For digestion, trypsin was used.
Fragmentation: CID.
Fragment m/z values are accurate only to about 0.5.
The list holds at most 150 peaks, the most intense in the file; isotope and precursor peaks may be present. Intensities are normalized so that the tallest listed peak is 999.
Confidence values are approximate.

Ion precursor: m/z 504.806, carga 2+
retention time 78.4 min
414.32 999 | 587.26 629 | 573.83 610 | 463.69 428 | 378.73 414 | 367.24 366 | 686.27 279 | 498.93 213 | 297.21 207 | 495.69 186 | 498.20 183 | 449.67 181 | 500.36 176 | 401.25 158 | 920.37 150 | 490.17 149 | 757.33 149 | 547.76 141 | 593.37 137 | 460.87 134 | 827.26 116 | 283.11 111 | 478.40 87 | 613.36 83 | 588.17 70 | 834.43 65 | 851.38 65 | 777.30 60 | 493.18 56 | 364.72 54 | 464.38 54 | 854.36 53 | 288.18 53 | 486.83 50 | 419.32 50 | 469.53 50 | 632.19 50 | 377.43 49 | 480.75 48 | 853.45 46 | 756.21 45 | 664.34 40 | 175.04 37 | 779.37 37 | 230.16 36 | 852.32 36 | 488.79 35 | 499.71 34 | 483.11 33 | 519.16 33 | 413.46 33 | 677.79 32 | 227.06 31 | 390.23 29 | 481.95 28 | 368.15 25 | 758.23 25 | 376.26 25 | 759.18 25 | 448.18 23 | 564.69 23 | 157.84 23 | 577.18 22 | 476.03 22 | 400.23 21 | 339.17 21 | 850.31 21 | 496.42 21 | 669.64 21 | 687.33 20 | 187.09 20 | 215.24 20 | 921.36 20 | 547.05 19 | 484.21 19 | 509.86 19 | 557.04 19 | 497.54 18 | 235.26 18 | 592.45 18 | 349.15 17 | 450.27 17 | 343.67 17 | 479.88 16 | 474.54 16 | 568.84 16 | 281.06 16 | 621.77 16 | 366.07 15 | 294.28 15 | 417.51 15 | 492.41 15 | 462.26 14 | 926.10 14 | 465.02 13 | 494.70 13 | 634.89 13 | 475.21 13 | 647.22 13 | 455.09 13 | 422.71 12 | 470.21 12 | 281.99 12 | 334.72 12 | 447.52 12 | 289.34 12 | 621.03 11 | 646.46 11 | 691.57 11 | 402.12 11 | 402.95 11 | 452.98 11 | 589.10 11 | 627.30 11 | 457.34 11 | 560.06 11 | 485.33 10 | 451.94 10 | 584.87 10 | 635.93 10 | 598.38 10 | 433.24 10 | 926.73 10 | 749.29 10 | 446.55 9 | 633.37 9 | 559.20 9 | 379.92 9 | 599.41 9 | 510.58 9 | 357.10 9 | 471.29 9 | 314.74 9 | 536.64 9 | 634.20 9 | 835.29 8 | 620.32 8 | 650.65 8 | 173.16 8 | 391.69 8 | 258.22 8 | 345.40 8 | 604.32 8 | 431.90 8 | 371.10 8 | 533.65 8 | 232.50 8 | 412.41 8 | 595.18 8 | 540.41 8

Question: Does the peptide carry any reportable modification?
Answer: Yes. Modification(s): a TMT 6/10/11-plex tag on the N-terminus.

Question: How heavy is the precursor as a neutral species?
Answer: Result 1007.597 Da; calc: (m/z − 1.00728) × 2.

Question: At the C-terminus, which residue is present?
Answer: It is arginine (R).

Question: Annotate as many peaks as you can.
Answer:
ion	m/z
y1 +R	175.04
y5	519.16
b1 +[TMT6plex]-F	377.43
b2 +L	490.17
b4 +SS	664.34
b6 +LG	834.43
parent-H2O²⁺	495.69
b6+i	835.29

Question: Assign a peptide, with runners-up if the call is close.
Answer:
- [TMT6plex]-FLSSLGR | 0.90